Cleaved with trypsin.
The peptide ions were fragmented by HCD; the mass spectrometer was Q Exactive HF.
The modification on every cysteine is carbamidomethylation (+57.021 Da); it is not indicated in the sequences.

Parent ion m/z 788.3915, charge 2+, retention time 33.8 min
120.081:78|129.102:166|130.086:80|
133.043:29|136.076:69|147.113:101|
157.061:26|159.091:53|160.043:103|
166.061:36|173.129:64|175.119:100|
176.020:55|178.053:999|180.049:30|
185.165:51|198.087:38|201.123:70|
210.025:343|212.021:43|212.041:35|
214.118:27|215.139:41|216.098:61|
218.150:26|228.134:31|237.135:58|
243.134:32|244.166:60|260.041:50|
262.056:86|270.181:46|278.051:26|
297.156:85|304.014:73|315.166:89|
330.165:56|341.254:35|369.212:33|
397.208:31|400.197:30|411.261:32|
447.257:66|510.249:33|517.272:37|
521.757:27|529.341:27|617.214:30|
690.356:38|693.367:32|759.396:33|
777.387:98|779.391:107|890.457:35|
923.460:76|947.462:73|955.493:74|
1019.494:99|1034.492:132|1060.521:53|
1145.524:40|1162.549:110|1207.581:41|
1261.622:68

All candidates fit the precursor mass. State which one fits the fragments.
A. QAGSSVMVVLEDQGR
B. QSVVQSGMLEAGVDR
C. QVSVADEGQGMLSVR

QSVVQSGMLEAGVDR (B). Compare the matched b and y ions: 1 for A, 9 for B and 5 for C.

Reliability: 99%
Assigned peaks: 175.119 y1, 517.272 y5, 759.396 y7, 947.462 y9, 1034.492 y10, 1162.549 y11, 1261.622 y12, 216.098 b2, 315.166 b3, 1145.524 y11-NH3, 198.087 b2-H2O, 297.156 b3-H2O, 397.208 b4-NH3, 779.391 prec-H2O++, 228.134 internal-AGV